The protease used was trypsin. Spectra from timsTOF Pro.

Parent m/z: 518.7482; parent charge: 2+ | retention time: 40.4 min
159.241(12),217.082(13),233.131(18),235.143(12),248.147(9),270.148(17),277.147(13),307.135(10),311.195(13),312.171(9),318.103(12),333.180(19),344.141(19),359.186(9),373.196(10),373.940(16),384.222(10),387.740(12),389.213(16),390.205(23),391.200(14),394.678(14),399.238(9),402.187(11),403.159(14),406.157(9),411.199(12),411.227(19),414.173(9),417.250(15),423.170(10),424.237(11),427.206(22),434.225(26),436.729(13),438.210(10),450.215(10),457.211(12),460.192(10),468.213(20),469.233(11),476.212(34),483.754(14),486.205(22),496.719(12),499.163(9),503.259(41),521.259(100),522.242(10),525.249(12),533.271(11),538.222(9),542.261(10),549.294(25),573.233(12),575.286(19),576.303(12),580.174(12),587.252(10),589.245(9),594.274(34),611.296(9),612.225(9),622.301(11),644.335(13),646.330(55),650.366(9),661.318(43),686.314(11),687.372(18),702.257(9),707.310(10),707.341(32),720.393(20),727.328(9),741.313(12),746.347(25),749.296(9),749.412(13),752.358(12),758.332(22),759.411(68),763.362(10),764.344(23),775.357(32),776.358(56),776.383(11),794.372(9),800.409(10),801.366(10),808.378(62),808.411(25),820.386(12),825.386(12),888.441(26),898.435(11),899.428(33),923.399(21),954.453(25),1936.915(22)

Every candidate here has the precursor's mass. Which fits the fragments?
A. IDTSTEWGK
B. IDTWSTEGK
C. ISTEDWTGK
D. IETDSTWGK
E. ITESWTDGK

B, namely IDTWSTEGK.

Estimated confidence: 0.99
Labelled peaks: 333.180 (y3+), 434.225 (y4+), 521.259 (y5+), 686.314 (b6-H2O+), 707.341 (y6+), 808.378 (y7+), 923.399 (y8+)